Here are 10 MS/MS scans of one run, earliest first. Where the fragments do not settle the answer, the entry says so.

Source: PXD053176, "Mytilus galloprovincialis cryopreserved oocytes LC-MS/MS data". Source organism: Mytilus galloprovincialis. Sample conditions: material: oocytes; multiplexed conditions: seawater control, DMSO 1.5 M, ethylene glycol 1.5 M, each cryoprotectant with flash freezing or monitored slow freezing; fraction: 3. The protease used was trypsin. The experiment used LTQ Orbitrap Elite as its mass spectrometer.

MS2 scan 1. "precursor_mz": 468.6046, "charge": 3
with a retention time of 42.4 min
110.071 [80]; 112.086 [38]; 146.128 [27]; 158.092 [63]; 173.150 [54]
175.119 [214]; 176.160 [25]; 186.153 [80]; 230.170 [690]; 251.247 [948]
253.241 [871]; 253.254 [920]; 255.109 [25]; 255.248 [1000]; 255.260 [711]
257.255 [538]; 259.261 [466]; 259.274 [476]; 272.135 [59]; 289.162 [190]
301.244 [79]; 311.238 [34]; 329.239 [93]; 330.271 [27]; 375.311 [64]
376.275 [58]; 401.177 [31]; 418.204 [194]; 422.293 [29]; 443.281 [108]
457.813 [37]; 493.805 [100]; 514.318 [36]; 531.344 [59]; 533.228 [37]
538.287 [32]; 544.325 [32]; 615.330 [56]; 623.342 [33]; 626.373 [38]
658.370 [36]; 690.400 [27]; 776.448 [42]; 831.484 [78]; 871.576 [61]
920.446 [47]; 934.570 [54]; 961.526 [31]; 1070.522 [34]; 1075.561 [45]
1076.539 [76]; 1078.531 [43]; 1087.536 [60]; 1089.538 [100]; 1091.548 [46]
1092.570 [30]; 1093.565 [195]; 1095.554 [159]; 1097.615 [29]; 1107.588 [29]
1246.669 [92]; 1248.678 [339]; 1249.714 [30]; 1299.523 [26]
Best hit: (+229.16)-VNAK(+229.16)DENR (confidence 0.90)
Modified residues: a TMT 6/10/11-plex tag on the N-terminus and a TMT 6/10/11-plex tag on K4
Precursor mass error: -1.0 ppm
Measured neutral mass: 1402.792 Da
Marked peaks: 175.119 is y1, 289.162 is y2, 418.204 is y3, 533.228 is y4, 961.526 is y6, 1075.561 is y7, 538.287 is y7^2, 329.239 is b1, 443.281 is b2, 514.318 is b3, 871.576 is b4, 493.805 is b5^2, 158.092 is y1-NH3, 272.135 is y2-NH3, 401.177 is y3-NH3, 301.244 is a1, 112.086 is imm(R-NH3), 230.170 is intact tag

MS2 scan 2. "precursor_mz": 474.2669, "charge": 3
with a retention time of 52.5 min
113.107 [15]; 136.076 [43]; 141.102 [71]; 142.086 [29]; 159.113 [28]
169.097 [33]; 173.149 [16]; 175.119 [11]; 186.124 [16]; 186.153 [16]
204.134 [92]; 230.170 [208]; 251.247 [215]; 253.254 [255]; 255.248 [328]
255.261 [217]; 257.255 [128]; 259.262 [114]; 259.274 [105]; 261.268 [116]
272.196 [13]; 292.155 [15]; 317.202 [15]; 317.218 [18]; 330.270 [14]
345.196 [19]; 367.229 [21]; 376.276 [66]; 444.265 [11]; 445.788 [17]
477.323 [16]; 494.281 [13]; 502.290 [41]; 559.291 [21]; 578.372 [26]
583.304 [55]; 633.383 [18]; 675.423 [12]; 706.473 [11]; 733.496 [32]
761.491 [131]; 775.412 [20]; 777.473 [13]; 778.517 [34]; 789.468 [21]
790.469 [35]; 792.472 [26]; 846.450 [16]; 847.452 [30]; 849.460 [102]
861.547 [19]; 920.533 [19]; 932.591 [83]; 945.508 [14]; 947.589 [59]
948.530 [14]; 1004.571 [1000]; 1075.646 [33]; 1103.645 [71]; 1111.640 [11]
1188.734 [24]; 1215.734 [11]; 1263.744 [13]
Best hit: (+229.16)-HTDYPTTK(+229.16) (confidence 0.90)
Modified residues: a TMT 6/10/11-plex tag on the N-terminus and a TMT 6/10/11-plex tag on K8
Precursor mass error: +1.8 ppm
Measured neutral mass: 1419.779 Da
Marked peaks: 376.276 is y1, 477.323 is y2, 578.372 is y3, 675.423 is y4, 367.229 is b1, 583.304 is b3, 292.155 is b3^2, 136.076 is imm(Y), 230.170 is intact tag

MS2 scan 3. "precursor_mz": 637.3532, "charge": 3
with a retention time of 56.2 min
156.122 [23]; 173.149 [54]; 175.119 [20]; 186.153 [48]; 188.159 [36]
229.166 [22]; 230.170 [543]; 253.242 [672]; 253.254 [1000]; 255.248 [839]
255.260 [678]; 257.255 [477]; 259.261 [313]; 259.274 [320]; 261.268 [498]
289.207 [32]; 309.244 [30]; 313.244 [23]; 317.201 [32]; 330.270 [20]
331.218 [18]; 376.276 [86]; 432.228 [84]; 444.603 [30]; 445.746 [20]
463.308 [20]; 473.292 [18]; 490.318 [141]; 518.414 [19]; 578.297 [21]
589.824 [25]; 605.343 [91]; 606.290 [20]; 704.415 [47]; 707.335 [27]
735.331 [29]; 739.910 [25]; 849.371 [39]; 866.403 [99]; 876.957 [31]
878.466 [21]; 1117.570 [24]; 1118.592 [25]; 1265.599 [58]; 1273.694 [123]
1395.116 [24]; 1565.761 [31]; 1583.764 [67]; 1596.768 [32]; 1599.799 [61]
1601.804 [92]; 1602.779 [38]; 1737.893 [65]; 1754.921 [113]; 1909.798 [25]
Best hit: (+229.16)-SDSSENK(+229.16)VDNK(+229.16) (confidence 0.90)
Modified residues: a TMT 6/10/11-plex tag on the N-terminus, a TMT 6/10/11-plex tag on K7 and a TMT 6/10/11-plex tag on K11
Precursor mass error: +0.9 ppm
Measured neutral mass: 1909.038 Da
Marked peaks: 376.276 is y1, 490.318 is y2, 605.343 is y3, 704.415 is y4, 739.910 is y9^2, 317.201 is b1, 432.228 is b2, 606.290 is b4, 735.331 is b5, 849.371 is b6, 473.292 is y2-NH3, 289.207 is a1, 578.297 is a4, 707.335 is a5, 230.170 is intact tag

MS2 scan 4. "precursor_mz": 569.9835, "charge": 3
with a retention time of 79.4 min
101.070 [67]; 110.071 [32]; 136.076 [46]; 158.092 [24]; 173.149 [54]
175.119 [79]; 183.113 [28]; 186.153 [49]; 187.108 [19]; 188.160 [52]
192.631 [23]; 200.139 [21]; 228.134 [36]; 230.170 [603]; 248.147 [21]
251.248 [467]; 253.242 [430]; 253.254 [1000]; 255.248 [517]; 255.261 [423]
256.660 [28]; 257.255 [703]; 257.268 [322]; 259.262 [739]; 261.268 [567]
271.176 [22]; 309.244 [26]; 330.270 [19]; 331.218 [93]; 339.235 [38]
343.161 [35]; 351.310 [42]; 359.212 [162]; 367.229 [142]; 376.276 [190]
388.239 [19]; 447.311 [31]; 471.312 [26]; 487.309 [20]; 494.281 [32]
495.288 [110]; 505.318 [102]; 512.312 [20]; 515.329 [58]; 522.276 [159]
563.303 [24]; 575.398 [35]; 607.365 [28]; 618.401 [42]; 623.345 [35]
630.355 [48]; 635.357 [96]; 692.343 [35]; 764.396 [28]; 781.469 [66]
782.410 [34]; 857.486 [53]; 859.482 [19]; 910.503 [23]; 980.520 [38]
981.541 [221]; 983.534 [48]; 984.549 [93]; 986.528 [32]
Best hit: (+229.16)-HQQVENLDVQLR (confidence 0.90)
Modified residues: a TMT 6/10/11-plex tag on the N-terminus
Precursor mass error: +1.2 ppm
Measured neutral mass: 1706.929 Da
Marked peaks: 175.119 is y1, 515.329 is y4, 630.355 is y5, 857.486 is y7, 986.528 is y8, 367.229 is b1, 495.288 is b2, 248.147 is b2^2, 623.345 is b3, 158.092 is y1-NH3, 271.176 is y2-NH3, 339.235 is a1, 101.070 is imm(Q), 110.071 is imm(H), 230.170 is intact tag

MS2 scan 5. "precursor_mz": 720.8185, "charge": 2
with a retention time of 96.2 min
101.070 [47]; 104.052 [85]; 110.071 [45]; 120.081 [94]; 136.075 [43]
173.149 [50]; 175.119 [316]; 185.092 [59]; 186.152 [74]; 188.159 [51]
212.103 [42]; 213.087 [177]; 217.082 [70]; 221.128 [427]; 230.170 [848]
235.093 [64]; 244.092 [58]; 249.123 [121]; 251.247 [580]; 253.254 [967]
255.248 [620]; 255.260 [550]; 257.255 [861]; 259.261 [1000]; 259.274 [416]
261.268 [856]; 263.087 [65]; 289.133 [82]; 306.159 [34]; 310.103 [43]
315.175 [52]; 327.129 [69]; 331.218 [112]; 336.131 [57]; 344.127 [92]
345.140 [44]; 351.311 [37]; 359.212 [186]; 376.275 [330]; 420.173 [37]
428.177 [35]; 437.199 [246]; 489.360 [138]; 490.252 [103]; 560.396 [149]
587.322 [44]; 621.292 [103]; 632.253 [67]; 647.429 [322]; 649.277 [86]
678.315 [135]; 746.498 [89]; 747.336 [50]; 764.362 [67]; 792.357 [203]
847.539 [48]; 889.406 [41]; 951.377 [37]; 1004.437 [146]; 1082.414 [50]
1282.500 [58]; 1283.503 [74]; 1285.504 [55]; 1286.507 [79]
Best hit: (+229.16)-EMMGNPDMMR (confidence 0.99)
Modified residues: a TMT 6/10/11-plex tag on the N-terminus
Precursor mass error: -0.5 ppm
Measured neutral mass: 1439.622 Da
Marked peaks: 175.119 is y1, 306.159 is y2, 437.199 is y3, 649.277 is y5, 951.377 is y8, 1082.414 is y9, 359.212 is b1, 490.252 is b2, 621.292 is b3, 678.315 is b4, 792.357 is b5, 889.406 is b6, 1004.437 is b7, 289.133 is y2-NH3, 420.173 is y3-NH3, 632.253 is y5-NH3, 331.218 is a1, 764.362 is a5, 104.052 is imm(M), 230.170 is intact tag

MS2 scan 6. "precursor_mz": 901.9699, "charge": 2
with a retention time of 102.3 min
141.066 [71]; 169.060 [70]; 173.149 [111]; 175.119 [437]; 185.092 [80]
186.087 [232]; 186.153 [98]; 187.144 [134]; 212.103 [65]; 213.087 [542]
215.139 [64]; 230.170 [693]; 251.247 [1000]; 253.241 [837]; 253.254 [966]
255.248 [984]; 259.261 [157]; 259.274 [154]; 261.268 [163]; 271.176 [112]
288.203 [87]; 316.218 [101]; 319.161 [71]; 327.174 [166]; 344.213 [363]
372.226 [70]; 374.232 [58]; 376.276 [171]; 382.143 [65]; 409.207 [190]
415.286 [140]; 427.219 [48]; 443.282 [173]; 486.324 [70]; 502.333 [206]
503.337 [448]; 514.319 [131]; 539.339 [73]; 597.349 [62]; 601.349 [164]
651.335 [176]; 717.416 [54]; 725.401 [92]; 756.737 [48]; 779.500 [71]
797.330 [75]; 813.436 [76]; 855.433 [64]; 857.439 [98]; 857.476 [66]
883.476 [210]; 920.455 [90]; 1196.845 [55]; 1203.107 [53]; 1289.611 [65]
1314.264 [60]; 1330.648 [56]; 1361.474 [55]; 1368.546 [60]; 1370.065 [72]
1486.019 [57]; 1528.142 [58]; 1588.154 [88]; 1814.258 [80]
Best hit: (+229.16)-NVASFGDGTGEYK(+229.16) (confidence 0.99)
Modified residues: a TMT 6/10/11-plex tag on the N-terminus and a TMT 6/10/11-plex tag on K13
Precursor mass error: +0.0 ppm
Measured neutral mass: 1801.925 Da
Marked peaks: 376.276 is y1, 539.339 is y2, 725.401 is y4, 883.476 is y6, 1289.611 is y10, 344.213 is b1, 443.282 is b2, 514.319 is b3, 601.349 is b4, 316.218 is a1, 415.286 is a2, 486.324 is a3, 230.170 is intact tag

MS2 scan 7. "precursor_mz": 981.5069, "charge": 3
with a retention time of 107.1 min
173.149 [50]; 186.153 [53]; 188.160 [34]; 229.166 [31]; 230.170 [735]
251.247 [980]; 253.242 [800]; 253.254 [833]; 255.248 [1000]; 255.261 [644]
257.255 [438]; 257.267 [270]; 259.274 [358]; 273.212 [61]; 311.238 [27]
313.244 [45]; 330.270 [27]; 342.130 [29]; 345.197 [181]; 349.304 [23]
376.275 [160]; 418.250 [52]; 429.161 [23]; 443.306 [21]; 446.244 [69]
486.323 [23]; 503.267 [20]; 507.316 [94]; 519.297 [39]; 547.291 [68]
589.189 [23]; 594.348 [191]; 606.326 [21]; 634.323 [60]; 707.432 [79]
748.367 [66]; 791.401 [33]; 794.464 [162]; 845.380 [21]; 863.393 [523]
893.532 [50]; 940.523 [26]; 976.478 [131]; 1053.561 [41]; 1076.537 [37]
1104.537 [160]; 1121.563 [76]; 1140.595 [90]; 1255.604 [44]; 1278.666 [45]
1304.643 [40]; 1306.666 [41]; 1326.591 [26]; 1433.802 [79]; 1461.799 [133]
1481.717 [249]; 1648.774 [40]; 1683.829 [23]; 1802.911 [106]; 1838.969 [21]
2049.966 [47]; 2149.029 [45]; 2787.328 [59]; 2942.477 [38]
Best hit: (+229.16)-DTTSNDIQK(+229.16)PEDSC(+57.02)VSLSMK(+229.16) (confidence 0.99)
Modified residues: a TMT 6/10/11-plex tag on the N-terminus, a TMT 6/10/11-plex tag on K9, carbamidomethylation on C14 and a TMT 6/10/11-plex tag on K20
Precursor mass error: +0.3 ppm
Measured neutral mass: 2941.499 Da
Marked peaks: 376.275 is y1, 507.316 is y2, 594.348 is y3, 707.432 is y4, 794.464 is y5, 893.532 is y6, 1053.561 is y7, 1140.595 is y8, 1481.717 is y11, 1838.969 is y12, 345.197 is b1, 446.244 is b2, 547.291 is b3, 634.323 is b4, 748.367 is b5, 863.393 is b6, 976.478 is b7, 1104.537 is b8, 1461.799 is b9, 1802.911 is b12, 2049.966 is b14, 2149.029 is b15, 845.380 is b6-H2O, 418.250 is a2, 519.297 is a3, 606.326 is a4, 1076.537 is a8, 1433.802 is a9, 342.130 is internal PED, 429.161 is internal PEDS, 589.189 is internal PEDSC(+57.02), 230.170 is intact tag

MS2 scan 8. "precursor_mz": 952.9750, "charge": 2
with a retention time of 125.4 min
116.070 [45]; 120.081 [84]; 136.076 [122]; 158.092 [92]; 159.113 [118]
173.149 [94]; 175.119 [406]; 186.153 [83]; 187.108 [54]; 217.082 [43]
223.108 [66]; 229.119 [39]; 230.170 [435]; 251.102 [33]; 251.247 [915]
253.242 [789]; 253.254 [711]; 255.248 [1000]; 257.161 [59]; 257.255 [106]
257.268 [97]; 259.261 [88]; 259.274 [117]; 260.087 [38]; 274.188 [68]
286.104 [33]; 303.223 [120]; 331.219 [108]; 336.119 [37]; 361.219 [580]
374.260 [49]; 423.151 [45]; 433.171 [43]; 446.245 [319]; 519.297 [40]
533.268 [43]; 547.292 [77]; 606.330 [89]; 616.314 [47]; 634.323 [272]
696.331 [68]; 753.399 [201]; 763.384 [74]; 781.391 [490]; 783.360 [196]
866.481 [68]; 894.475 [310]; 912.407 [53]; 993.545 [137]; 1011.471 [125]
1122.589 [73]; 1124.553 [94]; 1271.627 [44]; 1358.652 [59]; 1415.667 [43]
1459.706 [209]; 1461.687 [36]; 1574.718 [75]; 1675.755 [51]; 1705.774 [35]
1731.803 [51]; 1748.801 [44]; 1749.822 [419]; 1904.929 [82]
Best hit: (+229.16)-TDTSFIVESYGDSVR (confidence 0.99)
Modified residues: a TMT 6/10/11-plex tag on the N-terminus
Precursor mass error: -0.6 ppm
Measured neutral mass: 1903.935 Da
Marked peaks: 175.119 is y1, 274.188 is y2, 361.219 is y3, 533.268 is y5, 696.331 is y6, 783.360 is y7, 912.407 is y8, 1011.471 is y9, 1124.553 is y10, 1271.627 is y11, 1358.652 is y12, 1459.706 is y13, 331.219 is b1, 446.245 is b2, 547.292 is b3, 634.323 is b4, 781.391 is b5, 894.475 is b6, 993.545 is b7, 1122.589 is b8, 158.092 is y1-NH3, 257.161 is y2-NH3, 616.314 is b4-H2O, 763.384 is b5-H2O, 303.223 is a1, 519.297 is a3, 606.330 is a4, 753.399 is a5, 866.481 is a6, 159.113 is internal SV-CO, 187.108 is internal SV, 217.082 is internal DT, 223.108 is internal SY-CO, 229.119 is internal VE, 251.102 is internal SY, 260.087 is internal GDS, 336.119 is internal YGD, 423.151 is internal SYGD, 120.081 is imm(F), 136.076 is imm(Y), 230.170 is intact tag

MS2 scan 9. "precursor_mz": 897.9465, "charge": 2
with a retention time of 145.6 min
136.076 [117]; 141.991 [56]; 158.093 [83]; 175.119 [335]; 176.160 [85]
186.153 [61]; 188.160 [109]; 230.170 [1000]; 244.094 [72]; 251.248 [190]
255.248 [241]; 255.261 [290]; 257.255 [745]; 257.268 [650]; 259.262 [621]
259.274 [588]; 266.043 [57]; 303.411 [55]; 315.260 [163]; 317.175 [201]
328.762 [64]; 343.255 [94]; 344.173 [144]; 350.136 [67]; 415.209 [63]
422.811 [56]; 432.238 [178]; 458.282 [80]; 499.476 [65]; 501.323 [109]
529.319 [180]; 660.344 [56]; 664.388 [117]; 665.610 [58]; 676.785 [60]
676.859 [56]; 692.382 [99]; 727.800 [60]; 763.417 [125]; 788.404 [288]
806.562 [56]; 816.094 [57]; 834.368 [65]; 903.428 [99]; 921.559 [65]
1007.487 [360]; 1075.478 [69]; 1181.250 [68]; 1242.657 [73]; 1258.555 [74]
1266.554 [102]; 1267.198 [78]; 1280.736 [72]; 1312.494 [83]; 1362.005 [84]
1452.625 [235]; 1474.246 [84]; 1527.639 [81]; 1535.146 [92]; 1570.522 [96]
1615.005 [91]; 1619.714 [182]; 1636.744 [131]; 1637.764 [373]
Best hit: (+229.16)-IGEYAEDLNEAWR (confidence 0.99)
Modified residues: a TMT 6/10/11-plex tag on the N-terminus
Precursor mass error: -0.2 ppm
Measured neutral mass: 1793.878 Da
Marked peaks: 175.119 is y1, 432.238 is y3, 788.404 is y6, 903.428 is y7, 1266.554 is y10, 1452.625 is y12, 343.255 is b1, 529.319 is b3, 692.382 is b4, 763.417 is b5, 1007.487 is b7, 158.093 is y1-NH3, 344.173 is y2-NH3, 415.209 is y3-NH3, 315.260 is a1, 501.323 is a3, 664.388 is a4, 350.136 is internal GEY, 136.076 is imm(Y), 230.170 is intact tag

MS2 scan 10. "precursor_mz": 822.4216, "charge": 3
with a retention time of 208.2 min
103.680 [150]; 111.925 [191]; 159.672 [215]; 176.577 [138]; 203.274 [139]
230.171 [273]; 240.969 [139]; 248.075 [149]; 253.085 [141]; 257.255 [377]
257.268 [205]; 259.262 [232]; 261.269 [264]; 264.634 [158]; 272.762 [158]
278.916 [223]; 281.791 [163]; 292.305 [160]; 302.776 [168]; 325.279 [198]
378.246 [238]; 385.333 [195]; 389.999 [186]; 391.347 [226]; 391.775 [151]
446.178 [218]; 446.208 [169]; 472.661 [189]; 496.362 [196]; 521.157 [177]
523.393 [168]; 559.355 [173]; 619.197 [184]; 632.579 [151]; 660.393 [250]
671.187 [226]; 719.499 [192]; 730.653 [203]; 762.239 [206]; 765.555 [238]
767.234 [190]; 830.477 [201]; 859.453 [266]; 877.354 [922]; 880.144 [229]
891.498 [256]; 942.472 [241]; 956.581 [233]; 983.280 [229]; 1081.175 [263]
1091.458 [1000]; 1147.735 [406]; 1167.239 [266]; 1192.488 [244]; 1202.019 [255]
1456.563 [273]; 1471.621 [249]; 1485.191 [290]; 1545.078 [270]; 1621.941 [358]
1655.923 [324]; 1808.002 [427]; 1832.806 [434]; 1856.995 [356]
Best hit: (+229.16)-EC(+57.02)ENDVDIASIVASIEDK(+229.16) (confidence 0.60)
Measured neutral mass: 2464.243 Da
Marked peaks: 891.498 is y6, 877.354 is b5, 1091.458 is b7, 230.171 is intact tag